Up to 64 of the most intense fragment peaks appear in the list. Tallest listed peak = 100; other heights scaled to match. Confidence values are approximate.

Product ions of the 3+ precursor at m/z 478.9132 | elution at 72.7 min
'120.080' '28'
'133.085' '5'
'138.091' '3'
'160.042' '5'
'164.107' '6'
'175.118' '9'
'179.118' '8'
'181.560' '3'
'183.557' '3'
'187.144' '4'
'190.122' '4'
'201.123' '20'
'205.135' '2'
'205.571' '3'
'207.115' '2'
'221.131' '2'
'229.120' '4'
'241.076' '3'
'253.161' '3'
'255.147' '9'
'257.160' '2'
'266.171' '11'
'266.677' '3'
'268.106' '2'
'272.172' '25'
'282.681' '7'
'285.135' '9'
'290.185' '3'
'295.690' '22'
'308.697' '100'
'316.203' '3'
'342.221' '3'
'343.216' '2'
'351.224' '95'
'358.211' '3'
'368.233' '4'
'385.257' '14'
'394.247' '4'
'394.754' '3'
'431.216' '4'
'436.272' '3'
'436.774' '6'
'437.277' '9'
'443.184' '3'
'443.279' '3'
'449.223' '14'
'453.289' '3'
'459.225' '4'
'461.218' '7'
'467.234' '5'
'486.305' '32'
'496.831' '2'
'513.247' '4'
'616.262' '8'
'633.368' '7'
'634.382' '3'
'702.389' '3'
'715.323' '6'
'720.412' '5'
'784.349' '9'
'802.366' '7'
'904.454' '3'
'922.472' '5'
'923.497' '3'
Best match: DLFHCVSFTLPR (high, 99%)
Chemical formula: C66H99N17O17S | Theoretical neutral mass: 1433.7126 Da | Mass error: +3.6 ppm | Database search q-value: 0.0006 | Precursor neutral mass: 1433.718 Da | Residues whose order the peaks leave open: D1-L2, F3-H4
Identified fragments:
  486.305 y4
  120.080 F immonium
  272.172 y2
  201.123 a2
  385.257 y3
  784.349 b7-18
  255.147 y2-17
  175.118 y1
  616.262 b5
  633.368 y5
  802.366 b7
  715.323 b6
  720.412 y6
  922.472 y8
  513.247 b4
  368.233 y3-17
  229.120 b2
  702.389 y6-18
  904.454 y8-18

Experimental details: The origin of the sample is Homo sapiens. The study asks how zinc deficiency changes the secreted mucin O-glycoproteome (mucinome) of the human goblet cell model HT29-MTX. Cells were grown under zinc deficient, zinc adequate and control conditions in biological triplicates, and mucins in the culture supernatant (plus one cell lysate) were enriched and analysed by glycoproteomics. Proteolysis: trypsin. Instrument = Orbitrap Eclipse; fragmentation = HCD.